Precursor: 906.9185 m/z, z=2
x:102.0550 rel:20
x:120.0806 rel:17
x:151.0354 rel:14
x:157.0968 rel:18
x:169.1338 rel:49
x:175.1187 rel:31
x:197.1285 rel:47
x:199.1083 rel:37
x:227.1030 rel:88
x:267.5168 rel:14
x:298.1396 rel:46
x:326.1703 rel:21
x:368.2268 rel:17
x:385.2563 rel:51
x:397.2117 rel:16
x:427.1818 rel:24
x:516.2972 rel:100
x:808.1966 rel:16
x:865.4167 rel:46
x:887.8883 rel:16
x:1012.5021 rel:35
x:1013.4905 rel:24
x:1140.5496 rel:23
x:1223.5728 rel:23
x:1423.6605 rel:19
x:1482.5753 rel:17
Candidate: VPEAEM(+15.99)QFSFDMPLR (firm, 99%)
Chemical formula: C80H121N19O25S2
Calculated monoisotopic mass: 1811.8222 Da
Bonds covered: 9 of 14
From protein: Response regulator (ntrX, Q0K5H1)
Species: Cupriavidus necator
Ion assignments: 175.1187 -> y1, 385.2563 -> y3, 516.2972 -> y4, 865.4167 -> y7, 1012.5021 -> y8, 1140.5496 -> y9, 197.1285 -> b2, 326.1703 -> b3, 397.2117 -> b4, 368.2268 -> y3-NH3, 1423.6605 -> y12-CH4SO, 169.1338 -> a2, 199.1083 -> internal PE-CO, 227.1030 -> internal PE, 298.1396 -> internal PEA, 427.1818 -> internal PEAE, 102.0550 -> Imm-E, 120.0806 -> Imm-F

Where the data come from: The sample comes from Cupriavidus necator H16. Experimental condition: strain: Re2058/pCB113 (derived from H16); material: promoter pull-down eluate from crude protein extract; medium: mineral salts medium with canola oil and urea; treatment: promoter DNA pull-down. The protein sample was treated with trypsin for digestion. Spectra from Q Exactive HF. Fragments with a clear isotope pattern were recalculated as singly charged ions.